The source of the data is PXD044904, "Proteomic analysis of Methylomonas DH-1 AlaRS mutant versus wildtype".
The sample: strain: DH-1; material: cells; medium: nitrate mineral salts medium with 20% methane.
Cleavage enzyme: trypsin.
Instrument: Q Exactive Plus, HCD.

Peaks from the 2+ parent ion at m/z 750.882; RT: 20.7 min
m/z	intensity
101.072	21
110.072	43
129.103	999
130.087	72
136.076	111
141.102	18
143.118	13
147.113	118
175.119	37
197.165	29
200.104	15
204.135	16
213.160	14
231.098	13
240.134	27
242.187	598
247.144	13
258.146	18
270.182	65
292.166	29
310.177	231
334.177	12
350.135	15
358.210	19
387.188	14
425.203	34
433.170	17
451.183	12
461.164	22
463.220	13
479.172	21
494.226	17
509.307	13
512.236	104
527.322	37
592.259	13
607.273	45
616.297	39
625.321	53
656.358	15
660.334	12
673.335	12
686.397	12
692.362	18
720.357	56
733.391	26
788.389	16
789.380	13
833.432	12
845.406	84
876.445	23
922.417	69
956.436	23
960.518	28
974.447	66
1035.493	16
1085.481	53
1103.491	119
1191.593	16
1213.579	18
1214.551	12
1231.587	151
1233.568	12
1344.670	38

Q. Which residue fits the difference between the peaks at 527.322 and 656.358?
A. The residue mass of glutamate (E) is 129.043, which matches the gap of 129.036.

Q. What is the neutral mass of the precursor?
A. 1499.749 Da, from (m/z − 1.00728) × 2.

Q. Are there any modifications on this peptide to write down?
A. Yes, this peptide has carbamidomethylation on the N-terminus.

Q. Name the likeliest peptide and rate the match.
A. [+57.0215]-VLKEEGYISDYK (85%); alternatively none of these (15%)

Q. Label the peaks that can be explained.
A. 147.113: y1, 310.177: y2, 425.203: y3, 512.236: y4, 625.321: y5, 788.389: y6, 845.406: y7, 974.447: y8, 1103.491: y9, 1231.587: y10, 616.297: y10^2, 1344.670: y11, 270.182: b2, 527.322: b4, 656.358: b5, 876.445: b7, 1191.593: b10, 130.087: y1-NH3, 292.166: y2-H2O, 494.226: y4-H2O, 956.436: y8-H2O, 1085.481: y9-H2O, 1213.579: y10-H2O, 1214.551: y10-NH3, 509.307: b4-H2O, 129.103: a1, 242.187: a2, 240.134: int(KE-H2O), 258.146: int(KE), 334.177: int(GYI), 350.135: int(EGY), 387.188: int(KEE), 463.220: int(EGYI), 136.076: imm(Y)

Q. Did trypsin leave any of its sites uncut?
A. missed=1; after K3.

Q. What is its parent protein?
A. Small ribosomal subunit protein uS8 (rpsH, A0A291INL2, Methylomonas koyamae), residues 39 to 50.

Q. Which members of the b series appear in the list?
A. b2, b4, b5, b7 and b10.